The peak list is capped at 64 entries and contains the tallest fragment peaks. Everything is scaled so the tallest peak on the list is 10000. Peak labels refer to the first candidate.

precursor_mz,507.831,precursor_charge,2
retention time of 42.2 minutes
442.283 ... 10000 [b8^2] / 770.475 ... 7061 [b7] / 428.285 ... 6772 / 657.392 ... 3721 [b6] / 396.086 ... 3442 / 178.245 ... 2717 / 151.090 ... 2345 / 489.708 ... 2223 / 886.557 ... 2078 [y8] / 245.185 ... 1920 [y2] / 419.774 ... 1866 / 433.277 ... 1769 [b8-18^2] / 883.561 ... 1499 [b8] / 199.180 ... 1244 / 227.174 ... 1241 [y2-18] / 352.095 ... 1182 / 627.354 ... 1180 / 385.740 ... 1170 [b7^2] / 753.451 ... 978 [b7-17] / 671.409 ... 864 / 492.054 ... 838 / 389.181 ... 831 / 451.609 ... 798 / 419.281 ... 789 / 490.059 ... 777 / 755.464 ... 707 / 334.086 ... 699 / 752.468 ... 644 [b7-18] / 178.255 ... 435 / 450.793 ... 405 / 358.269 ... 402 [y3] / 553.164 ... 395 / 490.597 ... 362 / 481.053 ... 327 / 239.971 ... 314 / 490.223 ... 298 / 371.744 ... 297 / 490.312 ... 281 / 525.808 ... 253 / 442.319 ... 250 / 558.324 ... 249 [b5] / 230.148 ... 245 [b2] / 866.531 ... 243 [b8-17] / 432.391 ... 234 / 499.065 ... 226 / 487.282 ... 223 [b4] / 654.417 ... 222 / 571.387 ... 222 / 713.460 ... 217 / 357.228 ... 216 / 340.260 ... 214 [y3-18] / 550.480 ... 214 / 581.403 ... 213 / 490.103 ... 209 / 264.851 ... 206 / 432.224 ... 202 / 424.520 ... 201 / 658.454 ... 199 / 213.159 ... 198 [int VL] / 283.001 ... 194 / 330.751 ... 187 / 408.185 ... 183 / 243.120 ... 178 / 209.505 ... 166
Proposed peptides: {"KTKEAVLLL": "99%"}
Modifications: none
Elemental formula: C47H87N11O13
Calculated mass: 1013.6485 Da
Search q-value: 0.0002
Source protein: Large ribosomal subunit protein uL4 (RPL4, P36578)
Protein positions: 163-171
Order not shown by the fragments: K3-E4

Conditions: This one is from Homo sapiens. Sample details: material: CD34-enriched hematopoietic progenitor cells from mobilized blood; clinical group: benign (no hematological malignancy); extract: HLA class I peptides (W6/32 immunoaffinity); method: nano-LC-MS/MS, Orbitrap Fusion Lumos, CID, positive. These peptides were analyzed without prior protease digestion. Fragmentation used: CID.